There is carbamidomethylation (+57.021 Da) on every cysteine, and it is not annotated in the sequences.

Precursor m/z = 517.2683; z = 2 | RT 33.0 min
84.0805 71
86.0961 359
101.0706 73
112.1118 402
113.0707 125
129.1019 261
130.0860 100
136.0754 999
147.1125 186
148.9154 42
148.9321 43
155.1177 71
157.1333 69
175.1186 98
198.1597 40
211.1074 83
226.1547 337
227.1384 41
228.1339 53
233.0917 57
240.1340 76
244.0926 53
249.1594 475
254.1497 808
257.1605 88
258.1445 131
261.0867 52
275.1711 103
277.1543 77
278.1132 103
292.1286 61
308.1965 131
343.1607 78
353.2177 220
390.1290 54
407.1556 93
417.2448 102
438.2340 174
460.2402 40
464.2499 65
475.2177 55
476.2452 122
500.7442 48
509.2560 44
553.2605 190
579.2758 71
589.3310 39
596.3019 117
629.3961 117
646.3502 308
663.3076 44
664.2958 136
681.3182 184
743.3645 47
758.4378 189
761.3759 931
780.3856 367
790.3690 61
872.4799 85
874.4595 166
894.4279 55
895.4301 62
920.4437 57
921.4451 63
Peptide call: [+26.0157]-INVQDYQK
Confidence: strong, 85%
Competing matches: anything else, very weak, 15%
PTMs: an acetaldehyde adduct on the N-terminus
Calculated mass: 1032.5240 Da
Explained intensity: 59%
Bond coverage: 7 of 7
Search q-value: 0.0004
Precursor neutral mass: 1032.522 Da
Order not shown by the fragments: none
Ions assigned: 84.0805 = Imm-K-NH3; 86.0961 = Imm-L/I; 101.0706 = Imm-Q; 112.1118 = a1; 129.1019 = y1-H2O; 130.0860 = y1-NH3; 136.0754 = Imm-Y; 147.1125 = y1; 226.1547 = a2; 228.1339 = internal VQ; 244.0926 = internal QD; 254.1497 = b2; 257.1605 = y2-H2O; 258.1445 = y2-NH3; 275.1711 = y2; 292.1286 = internal YQ; 343.1607 = internal VQD; 353.2177 = b3; 407.1556 = internal QDY; 438.2340 = y3; 464.2499 = b4-NH3; 553.2605 = y4; 579.2758 = b5-NH3; 596.3019 = b5; 663.3076 = y5-H2O; 664.2958 = y5-NH3; 681.3182 = y5; 780.3856 = y6; 894.4279 = y7; 895.4301 = y7 iso1

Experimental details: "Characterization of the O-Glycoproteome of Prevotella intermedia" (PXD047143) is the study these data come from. Species: Prevotella intermedia ATCC 25611 = DSM 20706. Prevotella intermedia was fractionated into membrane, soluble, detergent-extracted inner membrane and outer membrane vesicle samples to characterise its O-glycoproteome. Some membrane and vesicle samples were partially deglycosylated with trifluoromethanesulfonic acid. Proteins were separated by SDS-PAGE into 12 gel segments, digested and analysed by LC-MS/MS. Conditions of this sample: strain: ATCC 25611. Digestion was done with trypsin. Instrument for these spectra: Orbitrap Fusion Lumos.